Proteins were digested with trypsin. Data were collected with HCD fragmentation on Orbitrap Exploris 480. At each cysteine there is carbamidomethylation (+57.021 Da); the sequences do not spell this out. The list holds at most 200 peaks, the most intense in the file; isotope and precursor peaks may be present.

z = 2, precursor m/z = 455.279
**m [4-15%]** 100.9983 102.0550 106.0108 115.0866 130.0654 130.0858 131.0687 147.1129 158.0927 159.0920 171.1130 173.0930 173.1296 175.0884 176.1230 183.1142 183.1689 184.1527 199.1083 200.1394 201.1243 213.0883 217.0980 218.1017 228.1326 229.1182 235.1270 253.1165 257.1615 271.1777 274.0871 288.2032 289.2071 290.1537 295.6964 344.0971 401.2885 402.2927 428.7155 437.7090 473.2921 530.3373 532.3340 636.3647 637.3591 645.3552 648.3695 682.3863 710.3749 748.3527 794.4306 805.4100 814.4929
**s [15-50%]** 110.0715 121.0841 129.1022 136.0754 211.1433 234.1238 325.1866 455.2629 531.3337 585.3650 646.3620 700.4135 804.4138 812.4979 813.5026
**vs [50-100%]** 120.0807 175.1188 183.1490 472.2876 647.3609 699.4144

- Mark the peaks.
  158.09,y1-NH3+
171.11,internal-PT-CO
173.13,internal-TV-CO
175.12,y1+
176.12,y1+ M+1
183.11,internal-TV-H2O
183.15,a2+
184.15,a2+ M+1
199.11,internal-PT
201.12,internal-TV
211.14,b2+
228.13,y4-NH3++
257.16,y2-NH3+
325.19,b3+
472.29,y4+
473.29,y4+ M+1
636.36,b6+
682.39,y6-NH3+
699.41,y6+
700.41,y6+ M+1
812.50,y7+
813.50,y7+ M+1

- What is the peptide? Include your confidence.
  PLNLPTVR (confidence 99%)

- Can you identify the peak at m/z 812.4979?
  The peak at m/z 812.4979 is assigned to y7+, which represents the last 7 residues (LNLPTVR), charge 1+.

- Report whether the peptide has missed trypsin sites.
  No missed sites.